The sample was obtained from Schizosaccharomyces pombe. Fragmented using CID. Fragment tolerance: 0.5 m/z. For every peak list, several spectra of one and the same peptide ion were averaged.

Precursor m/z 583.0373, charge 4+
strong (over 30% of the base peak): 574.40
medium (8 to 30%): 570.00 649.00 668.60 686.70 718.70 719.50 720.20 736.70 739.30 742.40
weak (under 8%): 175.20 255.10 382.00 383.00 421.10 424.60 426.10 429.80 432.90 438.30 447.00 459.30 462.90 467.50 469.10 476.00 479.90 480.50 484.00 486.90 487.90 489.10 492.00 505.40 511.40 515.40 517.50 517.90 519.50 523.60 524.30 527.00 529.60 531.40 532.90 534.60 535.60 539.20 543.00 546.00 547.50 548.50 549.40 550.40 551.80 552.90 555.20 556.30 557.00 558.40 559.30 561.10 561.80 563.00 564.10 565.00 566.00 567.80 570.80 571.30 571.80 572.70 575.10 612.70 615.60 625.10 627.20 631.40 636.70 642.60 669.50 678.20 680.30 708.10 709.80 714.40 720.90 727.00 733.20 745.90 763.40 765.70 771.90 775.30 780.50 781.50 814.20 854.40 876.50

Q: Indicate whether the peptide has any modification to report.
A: Yep: oxidation on M14 and oxidation on M16.

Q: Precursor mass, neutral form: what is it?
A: 2328.120 Da, the result of (m/z minus 1.00728) times 4.

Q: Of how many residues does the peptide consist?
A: Number of residues: 21.

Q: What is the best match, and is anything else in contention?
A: NGTIVHGTITSVDM(+15.99)QM(+15.99)NTHLK, 99%

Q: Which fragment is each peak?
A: y15+++ 570.00, y11++ 668.60, y18+++ 686.70, y12++ 718.70, y19+++ 720.20, y20+++ 739.30, y6-NH3 742.40, y15++ 854.40

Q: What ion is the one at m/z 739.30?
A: m/z 739.30: y20+++, the last 20 residues (GTIVHGTITSVDMQMNTHLK), charge 3+.

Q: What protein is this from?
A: Small nuclear ribonucleoprotein Sm D1 (smd1, O42661), residues 21 to 41.